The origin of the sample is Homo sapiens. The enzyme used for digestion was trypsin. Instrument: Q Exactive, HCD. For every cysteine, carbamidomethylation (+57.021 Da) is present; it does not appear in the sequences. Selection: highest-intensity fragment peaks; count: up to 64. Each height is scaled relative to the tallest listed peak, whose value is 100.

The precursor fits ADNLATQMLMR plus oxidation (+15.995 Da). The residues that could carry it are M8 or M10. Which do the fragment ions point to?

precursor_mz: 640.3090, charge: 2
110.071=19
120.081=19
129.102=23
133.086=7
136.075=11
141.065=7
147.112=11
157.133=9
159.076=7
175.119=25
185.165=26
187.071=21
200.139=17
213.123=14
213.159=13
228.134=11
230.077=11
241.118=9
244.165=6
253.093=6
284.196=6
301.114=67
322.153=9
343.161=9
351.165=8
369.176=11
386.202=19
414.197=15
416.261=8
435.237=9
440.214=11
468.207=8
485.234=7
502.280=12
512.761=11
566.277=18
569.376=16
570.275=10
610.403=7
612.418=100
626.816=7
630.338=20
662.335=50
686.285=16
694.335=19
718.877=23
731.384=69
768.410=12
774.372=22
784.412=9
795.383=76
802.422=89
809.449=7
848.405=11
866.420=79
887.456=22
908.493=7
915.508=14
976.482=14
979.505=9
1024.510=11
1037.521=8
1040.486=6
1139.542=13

ADNLATQMLM(ox)R, modified at M10. M10 accounts for y2 at 322.153 and y3 at 435.237, which M8 cannot do.

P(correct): 99%
Ions assigned: 802.422 (y7-CH4SO), 866.420 (y7), 795.383 (y6), 731.384 (y6-CH4SO), 301.114 (b3), 175.119 (y1), 187.071 (b2), 630.338 (y5-CH4SO), 386.202 (a4), 694.335 (y5), 566.277 (y4), 414.197 (b4), 915.508 (y8-CH4SO), 502.280 (y4-CH4SO), 848.405 (y7-H2O), 435.237 (y3), 322.153 (y2), 979.505 (y8), 343.161 (internal DNL), 468.207 (b5-NH3), 159.076 (a2), 485.234 (b5)